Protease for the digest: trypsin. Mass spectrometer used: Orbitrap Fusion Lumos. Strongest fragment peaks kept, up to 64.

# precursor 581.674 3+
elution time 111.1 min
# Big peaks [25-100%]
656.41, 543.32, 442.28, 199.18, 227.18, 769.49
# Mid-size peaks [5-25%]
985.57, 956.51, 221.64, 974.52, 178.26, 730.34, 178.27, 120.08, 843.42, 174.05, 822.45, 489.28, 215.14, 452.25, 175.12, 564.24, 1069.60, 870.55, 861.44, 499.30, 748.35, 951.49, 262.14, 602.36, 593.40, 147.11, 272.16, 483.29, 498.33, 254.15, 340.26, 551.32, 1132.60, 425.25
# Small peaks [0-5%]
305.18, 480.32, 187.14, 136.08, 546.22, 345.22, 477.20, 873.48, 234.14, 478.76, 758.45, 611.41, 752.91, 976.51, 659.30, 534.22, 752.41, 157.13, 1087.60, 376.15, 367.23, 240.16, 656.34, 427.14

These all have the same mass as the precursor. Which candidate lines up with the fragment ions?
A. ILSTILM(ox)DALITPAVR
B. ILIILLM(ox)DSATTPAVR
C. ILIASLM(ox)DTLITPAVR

ILIASLM(ox)DTLITPAVR, option C. Matches among the b and y ions: 11 for A, 8 for B and 19 for C.

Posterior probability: 99%
Matched peaks:
175.12,y(1)
345.22,y(3)
442.28,y(4)
221.64,y(4)++
543.32,y(5)
272.16,y(5)++
656.41,y(6)
769.49,y(7)
870.55,y(8)
985.57,y(9)
1132.60,y(10)
227.18,b(2)
340.26,b(3)
498.33,b(5)
611.41,b(6)
758.45,b(7)
873.48,b(8)
974.52,b(9)
1087.60,b(10)
425.25,y(4)-NH3
480.32,b(5)-H2O
593.40,b(6)-H2O
956.51,b(9)-H2O
1069.60,b(10)-H2O
199.18,a(2)
187.14,int(TL-CO)
215.14,int(TL)
376.15,int(LM(ox)D)
477.20,int(LM(ox)DT)